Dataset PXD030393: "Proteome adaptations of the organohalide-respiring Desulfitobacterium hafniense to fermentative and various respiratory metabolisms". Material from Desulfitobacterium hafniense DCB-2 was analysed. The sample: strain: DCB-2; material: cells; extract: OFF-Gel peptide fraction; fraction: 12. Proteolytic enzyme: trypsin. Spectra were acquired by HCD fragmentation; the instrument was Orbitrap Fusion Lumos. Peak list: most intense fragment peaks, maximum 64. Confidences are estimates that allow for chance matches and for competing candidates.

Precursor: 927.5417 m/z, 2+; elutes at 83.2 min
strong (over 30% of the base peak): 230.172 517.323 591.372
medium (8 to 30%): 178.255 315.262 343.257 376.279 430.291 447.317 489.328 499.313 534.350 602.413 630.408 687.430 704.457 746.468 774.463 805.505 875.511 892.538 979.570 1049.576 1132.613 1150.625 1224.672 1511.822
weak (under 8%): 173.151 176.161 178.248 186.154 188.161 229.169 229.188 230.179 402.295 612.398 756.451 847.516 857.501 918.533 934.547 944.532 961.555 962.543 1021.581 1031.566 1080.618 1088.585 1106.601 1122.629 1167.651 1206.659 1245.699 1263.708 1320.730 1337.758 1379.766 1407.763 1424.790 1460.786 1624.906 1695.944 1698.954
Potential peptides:
1. (tmt)-LSSLGSTSSTLGSAK(tmt) - 99%
Modifications: a TMT 6/10/11-plex tag on the N-terminus and a TMT 6/10/11-plex tag on K15 | Calculated mass: 1853.0512 Da | Explained intensity: 91% | Protein: Protein-glutamate methylesterase/protein-glutamine glutaminase (cheB, B8FTR9) | Protein positions: 173-187 | Protein's organism: Desulfitobacterium hafniense | Precursor neutral mass: 1853.069 Da | Order not shown by the fragments: none
Peak annotations:
intact tag 230.172
b3 517.323
y4 591.372
b1 343.257
y1 376.279
b2 430.291
a1 315.262
b5 687.430
y5 704.457
y11 1224.672
b6 774.463
y2 447.317
y3 534.350
a3 489.328
b4 630.408
a4 602.413
y8 979.570
b9 1049.576
b10 1150.625
y7 892.538
b10-H2O 1132.613
y6 805.505
b7 875.511
a6 746.468
y14 1511.822
b3-H2O 499.313
b9-H2O 1031.566
b8 962.543
a10 1122.629
a2 402.295
p-H2O++ 918.533
b12 1320.730
b11 1263.708
y9 1080.618
b7-H2O 857.501
a7 847.516
b13 1407.763
b8-H2O 944.532
y10 1167.651
y12 1337.758
y13 1424.790
a13 1379.766
a9 1021.581
b4-H2O 612.398
a8 934.547
b6-H2O 756.451
b11-H2O 1245.699
y8-H2O 961.555
y11-H2O 1206.659
b14-H2O 1460.786